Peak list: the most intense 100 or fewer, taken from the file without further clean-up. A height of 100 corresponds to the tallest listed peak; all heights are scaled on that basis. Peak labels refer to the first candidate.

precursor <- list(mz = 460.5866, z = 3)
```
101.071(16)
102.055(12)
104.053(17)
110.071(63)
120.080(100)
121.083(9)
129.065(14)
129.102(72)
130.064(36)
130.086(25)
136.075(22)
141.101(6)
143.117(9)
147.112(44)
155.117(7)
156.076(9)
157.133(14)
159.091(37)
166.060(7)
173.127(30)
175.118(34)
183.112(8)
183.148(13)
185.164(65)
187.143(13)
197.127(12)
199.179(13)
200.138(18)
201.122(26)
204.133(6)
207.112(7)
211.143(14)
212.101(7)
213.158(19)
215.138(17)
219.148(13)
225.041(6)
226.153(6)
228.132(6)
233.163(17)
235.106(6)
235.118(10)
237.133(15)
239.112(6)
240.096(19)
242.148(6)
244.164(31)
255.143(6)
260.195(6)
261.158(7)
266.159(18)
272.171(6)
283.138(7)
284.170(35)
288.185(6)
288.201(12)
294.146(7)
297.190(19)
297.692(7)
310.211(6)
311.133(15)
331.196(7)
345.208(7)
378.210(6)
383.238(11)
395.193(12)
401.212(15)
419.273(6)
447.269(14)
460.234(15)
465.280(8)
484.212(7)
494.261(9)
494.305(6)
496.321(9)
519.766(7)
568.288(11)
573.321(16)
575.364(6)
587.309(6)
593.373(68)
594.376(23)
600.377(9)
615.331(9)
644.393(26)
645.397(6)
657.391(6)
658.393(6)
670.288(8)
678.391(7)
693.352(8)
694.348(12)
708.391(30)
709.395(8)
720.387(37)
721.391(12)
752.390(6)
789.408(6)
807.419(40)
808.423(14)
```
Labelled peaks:
- y1, 147.112
- y2, 284.170
- y3, 383.238
- y4, 496.321
- y5, 593.373
- y5++, 297.190
- y1-H2O, 129.102
- y1-NH3, 130.086
- y2-H2O, 266.159
- b2-H2O, 239.112
- b2-NH3, 240.096
- b3-NH3, 311.133
- b5-H2O, 484.212
- b6-H2O, 670.288
- a1, 101.071
- int VPL, 310.211
- int PLVH, 447.269
- Imm-H, 110.071
- Imm-W, 159.091
- y5++ isotope, 297.692
- y5 isotope, 594.376
Leading candidate: QQASSWVPLVHK
Posterior probability: 90%
Modified residues: none; Monoisotopic mass: 1378.7357 Da; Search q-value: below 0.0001; Residues the ladder does not order: Q1-V7
Likely co-fragmented peptide: LSFIDTPK, charge 2, m/z 460.76; its peaks: b2 201.122, y2 244.164, y3 345.208, y4 460.234, y5 573.321, y6 720.387, y7 807.419

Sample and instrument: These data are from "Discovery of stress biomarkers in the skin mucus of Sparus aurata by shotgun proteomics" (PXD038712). Origin (species): Sparus aurata. Experimental condition: material: skin mucus; treatment: hypoxia. Protein digestion was performed with trypsin. The mass spectrometer was Q Exactive.